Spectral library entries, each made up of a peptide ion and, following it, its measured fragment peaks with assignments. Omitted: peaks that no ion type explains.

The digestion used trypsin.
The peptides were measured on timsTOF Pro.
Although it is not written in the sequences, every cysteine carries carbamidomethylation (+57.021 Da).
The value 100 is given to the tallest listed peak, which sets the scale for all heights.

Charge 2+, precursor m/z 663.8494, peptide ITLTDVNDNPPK
310.215=47 <b(3)-18>
341.218=27 <y(3)>
401.272=14 <a(4)>
429.276=14 <b(4)>
455.260=58 <y(4)>
570.287=19 <y(5)>
598.305=14 <y(11)-18(2+)>
655.343=19 <precursor-17(2+)>
655.845=25 <precursor-17(2+)+i>
684.332=38 <y(6)>
765.385=12 <y(7)-18>
880.409=13 <y(8)-18>
881.392=14 <y(8)-17>
898.417=81 <y(8)>
999.467=85 <y(9)>
1112.554=100 <y(10)>
1213.607=22 <y(11)>
1214.604=24 <y(11)+i>
Probability: 99%

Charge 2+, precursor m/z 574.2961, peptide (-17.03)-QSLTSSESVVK
294.149=5 <b(3)-18>
304.116=19 <internal SSE>
345.250=5 <y(3)>
391.144=14 <internal SSES>
413.201=38 <b(4)>
432.275=7 <y(4)>
466.759=10 <y(9)-17(2+)>
500.234=8 <b(5)>
561.319=20 <y(5)>
648.361=77 <y(6)>
717.380=12 <y(7)-18>
735.388=100 <y(7)>
818.430=22 <y(8)-18>
836.433=81 <y(8)>
Probability: 99%

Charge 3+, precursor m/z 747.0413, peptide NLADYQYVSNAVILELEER
228.137=5 <b(2)>
282.146=8 <b(3)-17>
304.160=6 <y(2)>
397.278=6 <internal AVIL>
414.198=8 <b(4)>
433.202=22 <y(3)>
478.228=7 <internal QYVS>
546.288=20 <y(4)>
675.331=57 <y(5)>
705.321=13 <b(6)>
788.414=77 <y(6)>
868.377=17 <b(7)>
901.497=100 <y(7)>
962.475=5 <y(16)-17(2+)>
1000.567=43 <y(8)>
1272.666=5 <y(11)>
1371.764=5 <y(12)>
Probability: 99%